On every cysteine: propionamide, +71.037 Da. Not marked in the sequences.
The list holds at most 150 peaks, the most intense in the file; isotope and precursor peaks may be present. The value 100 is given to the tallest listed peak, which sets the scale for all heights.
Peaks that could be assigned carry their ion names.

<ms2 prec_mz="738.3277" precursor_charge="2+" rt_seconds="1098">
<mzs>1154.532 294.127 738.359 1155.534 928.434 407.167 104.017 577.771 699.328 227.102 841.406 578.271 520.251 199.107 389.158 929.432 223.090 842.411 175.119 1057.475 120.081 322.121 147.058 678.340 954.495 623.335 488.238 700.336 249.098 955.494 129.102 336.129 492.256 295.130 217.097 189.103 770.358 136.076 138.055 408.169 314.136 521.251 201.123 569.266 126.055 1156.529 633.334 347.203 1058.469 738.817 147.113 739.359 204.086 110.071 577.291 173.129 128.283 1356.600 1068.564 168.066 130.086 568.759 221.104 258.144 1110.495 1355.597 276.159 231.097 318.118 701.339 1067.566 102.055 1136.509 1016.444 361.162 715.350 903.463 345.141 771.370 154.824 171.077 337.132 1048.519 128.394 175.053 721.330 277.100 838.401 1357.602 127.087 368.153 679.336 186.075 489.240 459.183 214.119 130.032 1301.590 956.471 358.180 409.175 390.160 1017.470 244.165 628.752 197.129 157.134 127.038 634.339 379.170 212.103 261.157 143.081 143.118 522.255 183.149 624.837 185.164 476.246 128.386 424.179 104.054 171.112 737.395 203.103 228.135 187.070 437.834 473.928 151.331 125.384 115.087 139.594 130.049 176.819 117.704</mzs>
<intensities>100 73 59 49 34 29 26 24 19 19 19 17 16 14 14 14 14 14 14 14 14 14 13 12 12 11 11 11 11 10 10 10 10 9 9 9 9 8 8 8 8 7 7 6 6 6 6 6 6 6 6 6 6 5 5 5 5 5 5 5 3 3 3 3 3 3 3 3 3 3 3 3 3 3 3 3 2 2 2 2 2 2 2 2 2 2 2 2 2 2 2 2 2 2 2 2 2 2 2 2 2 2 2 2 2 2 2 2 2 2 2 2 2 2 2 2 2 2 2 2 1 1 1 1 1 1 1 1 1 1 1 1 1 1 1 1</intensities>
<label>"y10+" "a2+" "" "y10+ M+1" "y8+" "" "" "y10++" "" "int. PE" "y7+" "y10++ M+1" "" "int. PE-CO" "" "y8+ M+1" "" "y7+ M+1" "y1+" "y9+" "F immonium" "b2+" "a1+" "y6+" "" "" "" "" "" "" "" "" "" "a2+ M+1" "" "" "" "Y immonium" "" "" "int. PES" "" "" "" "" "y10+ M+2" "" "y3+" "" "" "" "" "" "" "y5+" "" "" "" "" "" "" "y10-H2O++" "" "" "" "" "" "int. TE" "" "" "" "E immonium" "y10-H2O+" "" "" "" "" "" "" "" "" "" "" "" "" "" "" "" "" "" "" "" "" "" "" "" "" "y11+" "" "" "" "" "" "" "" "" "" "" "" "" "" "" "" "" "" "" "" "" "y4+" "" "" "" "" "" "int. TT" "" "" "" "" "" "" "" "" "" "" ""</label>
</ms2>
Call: CFPESYTTEATR (0.99)
Formula: C63H94N16O23S
Precursor mass error: +0.7 ppm
Matched intensity: 49%
Cleavages seen: 10 of 11
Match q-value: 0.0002

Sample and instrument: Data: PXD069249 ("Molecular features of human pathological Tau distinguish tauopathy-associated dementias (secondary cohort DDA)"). The sample is from Homo sapiens. Pathological Tau was isolated from post-mortem brain tissue of people with different tauopathies to find disease-specific molecular features. This subset compares progressive supranuclear palsy, corticobasal degeneration and Pick's disease in one brain region (Brodmann area 39). Experimental condition: material: brain tissue, Brodmann area 39; extract: sarkosyl-insoluble fraction; clinical group: progressive supranuclear palsy. The protease used was trypsin. Instrument: Q Exactive HF (fragmentation by HCD).